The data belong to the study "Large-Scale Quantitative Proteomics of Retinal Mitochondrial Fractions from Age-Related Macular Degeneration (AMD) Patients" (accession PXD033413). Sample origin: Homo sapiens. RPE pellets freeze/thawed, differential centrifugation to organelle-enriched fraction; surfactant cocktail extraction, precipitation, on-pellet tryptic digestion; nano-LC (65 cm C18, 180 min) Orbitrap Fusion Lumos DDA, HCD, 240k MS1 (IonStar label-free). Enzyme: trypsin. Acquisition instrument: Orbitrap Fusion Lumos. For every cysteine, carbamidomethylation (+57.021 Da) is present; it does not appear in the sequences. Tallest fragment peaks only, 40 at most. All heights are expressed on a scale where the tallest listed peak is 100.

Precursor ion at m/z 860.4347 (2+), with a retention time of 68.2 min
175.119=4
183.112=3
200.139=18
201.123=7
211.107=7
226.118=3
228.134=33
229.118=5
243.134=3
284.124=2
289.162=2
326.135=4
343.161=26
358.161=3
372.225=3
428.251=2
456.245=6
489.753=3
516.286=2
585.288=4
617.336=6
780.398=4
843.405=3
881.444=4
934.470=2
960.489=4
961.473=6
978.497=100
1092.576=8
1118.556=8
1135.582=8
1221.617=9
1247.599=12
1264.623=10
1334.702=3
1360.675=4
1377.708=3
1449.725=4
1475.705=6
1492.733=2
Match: NLDIER[Deamidated]PTYTNLNR
Confidence: good, 90%
PTMs: citrullination on R6 | Elemental formula: C73H118N22O26 | Monoisotopic mass: 1718.8588 Da | Matched intensity: 89% | Bond coverage: 11 of 13 | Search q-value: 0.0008 | Order taken from the database: N1-L2, N11-L12
Matched peaks:
175.119=4 [y1]
183.112=3 [?]
200.139=18 [a2]
201.123=7 [int LD-CO]
211.107=7 [b2-NH3]
226.118=3 [?]
228.134=33 [b2]
229.118=5 [int LD]
243.134=3 [int IE]
284.124=2 [?]
289.162=2 [y2]
326.135=4 [b3-NH3]
343.161=26 [b3]
358.161=3 [int DIE]
372.225=3 [?]
428.251=2 [a4]
456.245=6 [b4]
489.753=3 [y8++]
516.286=2 [y4]
585.288=4 [b5]
617.336=6 [y5]
780.398=4 [y6]
843.405=3 [?]
881.444=4 [y7]
934.470=2 [?]
960.489=4 [y8-H2O]
961.473=6 [y8-NH3]
978.497=100 [y8]
1092.576=8 [?]
1118.556=8 [y9-NH3]
1135.582=8 [y9]
1221.617=9 [?]
1247.599=12 [y10-NH3]
1264.623=10 [y10]
1334.702=3 [?]
1360.675=4 [y11-NH3]
1377.708=3 [y11]
1449.725=4 [?]
1475.705=6 [y12-NH3]
1492.733=2 [y12]